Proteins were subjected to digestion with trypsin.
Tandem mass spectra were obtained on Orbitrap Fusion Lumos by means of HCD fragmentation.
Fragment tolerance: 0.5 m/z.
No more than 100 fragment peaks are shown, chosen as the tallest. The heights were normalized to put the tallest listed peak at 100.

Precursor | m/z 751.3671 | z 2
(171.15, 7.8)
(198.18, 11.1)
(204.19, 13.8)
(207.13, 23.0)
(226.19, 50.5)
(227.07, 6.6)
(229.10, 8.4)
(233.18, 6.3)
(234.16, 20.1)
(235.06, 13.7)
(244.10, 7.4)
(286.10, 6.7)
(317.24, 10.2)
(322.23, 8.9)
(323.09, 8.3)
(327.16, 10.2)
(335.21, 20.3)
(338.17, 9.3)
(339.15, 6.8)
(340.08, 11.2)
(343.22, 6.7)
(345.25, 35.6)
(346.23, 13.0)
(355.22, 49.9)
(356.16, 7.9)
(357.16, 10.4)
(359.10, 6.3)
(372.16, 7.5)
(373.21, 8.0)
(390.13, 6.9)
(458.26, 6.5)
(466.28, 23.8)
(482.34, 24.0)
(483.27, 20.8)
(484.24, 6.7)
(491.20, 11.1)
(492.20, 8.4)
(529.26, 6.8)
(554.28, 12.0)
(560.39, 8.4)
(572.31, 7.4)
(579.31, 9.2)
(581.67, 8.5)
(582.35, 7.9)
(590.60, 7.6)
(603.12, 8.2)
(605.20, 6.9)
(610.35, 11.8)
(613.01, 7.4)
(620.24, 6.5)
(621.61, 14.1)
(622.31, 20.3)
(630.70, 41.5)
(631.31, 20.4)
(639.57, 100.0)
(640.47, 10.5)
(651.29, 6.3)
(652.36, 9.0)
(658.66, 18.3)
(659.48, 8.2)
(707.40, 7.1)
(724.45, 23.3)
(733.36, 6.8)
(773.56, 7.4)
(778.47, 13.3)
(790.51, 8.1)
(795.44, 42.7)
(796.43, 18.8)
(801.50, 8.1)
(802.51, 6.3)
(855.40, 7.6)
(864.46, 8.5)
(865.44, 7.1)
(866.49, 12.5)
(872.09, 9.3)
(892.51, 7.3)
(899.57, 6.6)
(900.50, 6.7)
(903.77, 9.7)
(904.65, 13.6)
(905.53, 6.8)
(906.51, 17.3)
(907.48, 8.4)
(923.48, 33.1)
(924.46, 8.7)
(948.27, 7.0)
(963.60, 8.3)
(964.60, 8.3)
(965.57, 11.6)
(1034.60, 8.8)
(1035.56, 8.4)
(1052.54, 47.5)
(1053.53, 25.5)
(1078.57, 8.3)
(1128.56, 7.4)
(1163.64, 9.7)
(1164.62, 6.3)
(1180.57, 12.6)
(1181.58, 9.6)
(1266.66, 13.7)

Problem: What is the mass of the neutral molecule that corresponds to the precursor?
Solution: Multiplying (m/z − 1.00728) by 2 gives a neutral mass of 1500.720 Da.

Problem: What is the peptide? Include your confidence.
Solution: {"[-17.0265]-QLPQEQANQFTSK": "99%"}

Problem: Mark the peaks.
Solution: [(639.57, "y_11²⁺"), (1052.54, "y_9"), (795.44, "y_7"), (923.48, "y_8"), (1053.53, "y_9+i"), (482.34, "y_4"), (724.45, "y_6"), (207.13, "b_2-H2O"), (335.21, "y_3"), (234.16, "y_2"), (796.43, "y_7+i"), (906.51, "y_8-NH3"), (778.47, "b_7"), (1180.57, "y_10"), (610.35, "y_5"), (317.24, "y_3-H2O"), (1181.58, "y_10+i"), (579.31, "b_5"), (322.23, "b_3"), (924.46, "y_8+i"), (864.46, "a_8"), (907.48, "y_8-NH3+i"), (892.51, "b_8")]

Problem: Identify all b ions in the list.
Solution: b3, b5, b7 and b8.

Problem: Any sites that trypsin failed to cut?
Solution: There are none.

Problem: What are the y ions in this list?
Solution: y2, y3, y4, y5, y6, y7, y8, y9, y10 and y11.

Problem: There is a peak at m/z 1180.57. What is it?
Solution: m/z 1180.57 is y_10: the last 10 residues (QEQANQFTSK), charge 1+.